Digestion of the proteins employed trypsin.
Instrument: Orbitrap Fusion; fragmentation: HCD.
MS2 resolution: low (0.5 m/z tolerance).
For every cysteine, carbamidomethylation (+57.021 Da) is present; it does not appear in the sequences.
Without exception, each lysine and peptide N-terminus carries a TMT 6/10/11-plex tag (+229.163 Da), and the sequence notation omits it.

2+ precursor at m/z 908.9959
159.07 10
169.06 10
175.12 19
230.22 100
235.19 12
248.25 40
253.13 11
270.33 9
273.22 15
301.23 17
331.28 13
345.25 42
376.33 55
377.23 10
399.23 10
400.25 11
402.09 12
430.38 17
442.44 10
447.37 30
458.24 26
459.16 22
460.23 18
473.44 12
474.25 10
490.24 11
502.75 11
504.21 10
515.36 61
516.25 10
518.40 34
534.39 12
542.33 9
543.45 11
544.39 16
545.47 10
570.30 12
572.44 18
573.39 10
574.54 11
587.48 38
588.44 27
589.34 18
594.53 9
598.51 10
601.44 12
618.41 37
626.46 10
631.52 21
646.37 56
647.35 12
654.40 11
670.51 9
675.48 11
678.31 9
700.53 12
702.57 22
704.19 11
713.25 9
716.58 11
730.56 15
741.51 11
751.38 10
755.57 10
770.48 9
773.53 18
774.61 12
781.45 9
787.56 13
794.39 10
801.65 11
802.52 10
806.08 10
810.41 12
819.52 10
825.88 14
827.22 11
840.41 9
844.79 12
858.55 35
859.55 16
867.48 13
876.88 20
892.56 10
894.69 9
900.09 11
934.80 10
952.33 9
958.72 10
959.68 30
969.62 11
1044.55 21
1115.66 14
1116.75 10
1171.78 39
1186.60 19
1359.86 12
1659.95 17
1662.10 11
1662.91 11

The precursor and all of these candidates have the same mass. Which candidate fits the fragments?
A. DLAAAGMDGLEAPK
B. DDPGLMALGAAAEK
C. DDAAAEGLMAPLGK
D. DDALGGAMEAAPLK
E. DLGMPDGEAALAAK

Which one? E, DLGMPDGEAALAAK. Matching b and y ions: 10 for A, 7 for B, 7 for C, 5 for D and 17 for E.

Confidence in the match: very strong
Marked peaks:
345.25  b(1)
376.33  y(1)
377.23  y(1) isotope
430.38  a(2) or y(2)-NH3
447.37  y(2)
458.24  b(2)
515.36  b(3)
516.25  b(3) isotope
518.40  y(3)
618.41  a(4)
631.52  y(4)
646.37  b(4)
647.35  b(4) isotope
702.57  y(5)
755.57  y(6)-H2O
773.53  y(6)
840.41  b(6)-H2O
858.55  b(6)
859.55  b(6) isotope
900.09  precursor-H2O 2+
959.68  y(8)
1044.55  b(8)
1115.66  b(9)
1116.75  b(9) isotope
1171.78  y(10)
1186.60  b(10)
1359.86  y(12)